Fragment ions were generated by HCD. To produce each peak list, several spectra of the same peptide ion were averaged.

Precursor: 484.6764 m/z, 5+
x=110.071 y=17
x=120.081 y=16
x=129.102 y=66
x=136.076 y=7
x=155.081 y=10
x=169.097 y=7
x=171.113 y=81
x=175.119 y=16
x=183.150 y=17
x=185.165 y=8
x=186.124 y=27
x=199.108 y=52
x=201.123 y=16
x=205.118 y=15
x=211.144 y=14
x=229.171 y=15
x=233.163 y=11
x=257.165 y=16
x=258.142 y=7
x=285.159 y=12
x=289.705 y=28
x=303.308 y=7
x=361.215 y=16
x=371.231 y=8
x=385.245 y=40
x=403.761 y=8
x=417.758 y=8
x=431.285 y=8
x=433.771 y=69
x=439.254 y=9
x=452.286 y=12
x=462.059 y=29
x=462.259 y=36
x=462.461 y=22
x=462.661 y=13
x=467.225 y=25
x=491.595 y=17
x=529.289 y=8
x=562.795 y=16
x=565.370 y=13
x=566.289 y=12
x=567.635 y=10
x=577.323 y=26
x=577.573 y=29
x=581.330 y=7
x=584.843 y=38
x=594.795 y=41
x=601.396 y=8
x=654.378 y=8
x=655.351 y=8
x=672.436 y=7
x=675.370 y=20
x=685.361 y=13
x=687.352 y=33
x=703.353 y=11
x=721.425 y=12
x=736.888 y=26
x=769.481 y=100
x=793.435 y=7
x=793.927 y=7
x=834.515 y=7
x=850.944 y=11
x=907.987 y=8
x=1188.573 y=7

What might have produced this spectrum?
  LPGKPLLDIVGKPM[Oxidation]IQHVYER (99%)

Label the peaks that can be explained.
imm(H) at 110.071 | imm(Y) at 136.076 | y(1) at 175.119 | a(2) at 183.150 | b(2) at 211.144 | b(8)++ at 417.758 | int(PLLD) at 439.254 | y(20)^5 at 462.059 | y(20)^5 isotope at 462.259 | y(20)^5 2nd isotope at 462.461 | y(20)^5 3rd isotope at 462.661 | y(3) at 467.225 | y(12)+++ at 491.595 | y(13)+++ at 529.289 | y(9)-CH4SO++ at 562.795 | y(4) at 566.289 | y(14)+++ at 567.635 | y(9)++ at 594.795 | y(11)-CH4SO++ at 655.351 | y(17)+++ at 675.370 | y(11)++ at 687.352 | y(5) at 703.353 | y(12)++ at 736.888 | y(13)++ at 793.435 | y(13)++ isotope at 793.927 | b(8) at 834.515 | y(14)++ at 850.944 | y(9) at 1188.573